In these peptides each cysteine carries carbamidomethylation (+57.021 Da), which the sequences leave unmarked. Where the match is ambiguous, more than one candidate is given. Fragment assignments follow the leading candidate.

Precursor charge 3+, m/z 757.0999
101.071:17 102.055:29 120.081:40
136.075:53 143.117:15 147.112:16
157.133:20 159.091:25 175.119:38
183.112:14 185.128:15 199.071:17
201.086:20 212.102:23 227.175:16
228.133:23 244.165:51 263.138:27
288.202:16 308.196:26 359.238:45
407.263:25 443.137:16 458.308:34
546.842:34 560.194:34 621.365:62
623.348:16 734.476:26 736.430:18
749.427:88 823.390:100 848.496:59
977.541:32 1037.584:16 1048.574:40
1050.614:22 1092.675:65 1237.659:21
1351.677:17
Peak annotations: 175.119 [y1]; 288.202 [y2]; 359.238 [y3]; 458.308 [y4]; 621.365 [y5]; 749.427 [y6]; 848.496 [y7]; 977.541 [y8]; 1048.574 [y9]; 1351.677 [y12]; 185.128 [b2]; 157.133 [a2]; 201.086 [int. EA]; 227.175 [int. LL]; 228.133 [int. VQ]; 263.138 [int. YV]; 308.196 [int. PPL]; 407.263 [int. PPLV]; 101.071 [Q immonium]; 102.055 [E immonium]; 136.075 [Y immonium]
Proposed peptide: LAPPLVTLLSSEAEVQYVALR - confident
Mods: none | Share of listed intensity explained: 55% | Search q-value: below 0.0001 | Source protein: AP complex subunit beta (LOC116292641, A0A6P8HJ22) | Location: 285-305 | Order not shown by the fragments: L1-A2, P3-L9, S10-E12

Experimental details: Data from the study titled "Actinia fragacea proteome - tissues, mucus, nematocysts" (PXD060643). Sample: Actinia fragacea. Recorded for this sample: material: nematocysts; extract: SDT buffer protein extract, trypsin digest. Digestion protease: trypsin. The peptides were measured on Q Exactive HF.